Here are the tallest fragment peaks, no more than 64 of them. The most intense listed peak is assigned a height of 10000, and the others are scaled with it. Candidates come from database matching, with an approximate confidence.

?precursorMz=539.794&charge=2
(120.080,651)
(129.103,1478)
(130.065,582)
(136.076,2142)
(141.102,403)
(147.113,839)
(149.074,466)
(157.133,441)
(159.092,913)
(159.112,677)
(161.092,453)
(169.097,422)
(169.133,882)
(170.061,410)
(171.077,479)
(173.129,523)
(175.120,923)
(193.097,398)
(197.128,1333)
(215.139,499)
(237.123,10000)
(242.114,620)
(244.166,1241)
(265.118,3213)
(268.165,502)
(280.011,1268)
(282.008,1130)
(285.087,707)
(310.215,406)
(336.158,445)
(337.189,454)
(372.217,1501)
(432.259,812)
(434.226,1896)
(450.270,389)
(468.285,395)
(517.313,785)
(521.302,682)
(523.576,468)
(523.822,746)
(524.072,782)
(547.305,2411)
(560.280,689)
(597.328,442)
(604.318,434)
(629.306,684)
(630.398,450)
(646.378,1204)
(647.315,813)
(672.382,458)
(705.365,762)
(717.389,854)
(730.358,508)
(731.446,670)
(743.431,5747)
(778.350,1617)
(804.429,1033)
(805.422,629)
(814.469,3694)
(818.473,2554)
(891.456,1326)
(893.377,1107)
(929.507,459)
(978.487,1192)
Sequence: TYAPVISAEK 0.99
PTMs: none | Elemental formula: C49H79N11O16 | Intensity explained: 54% | Bond coverage: 6 of 9 | Measured neutral mass: 1077.573 Da | Termini: one end was not made by the enzyme | Residues whose order the peaks leave open: T1-Y2, S7-E9
Peak annotations:
* 237.123 = a2
* 743.431 = y7
* 814.469 = y8
* 265.118 = b2
* 547.305 = y5
* 136.076 = imm(Y)
* 434.226 = y4
* 372.217 = y7 2+
* 129.103 = y1-H2O
* 197.128 = PV internal
* 646.378 = y6
* 169.133 = PV-CO internal
* 147.113 = y1
* 268.165 = APV internal
* 336.158 = b3
* 597.328 = PVISAE internal
* 169.097 = AP internal
* 310.215 = PVI internal
* 141.102 = AP-CO internal
* 468.285 = PVISA internal

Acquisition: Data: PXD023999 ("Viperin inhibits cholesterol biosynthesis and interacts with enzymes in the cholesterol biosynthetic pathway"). The sample comes from Homo sapiens. Sample conditions: strain: HEK293T; material: cells; genotype: 3x-FLAG-viperin overexpression; treatment: anti-FLAG pull-down; extract: anti-FLAG immunoprecipitation. Proteolysis was carried out with trypsin. Setup: Orbitrap Fusion, HCD.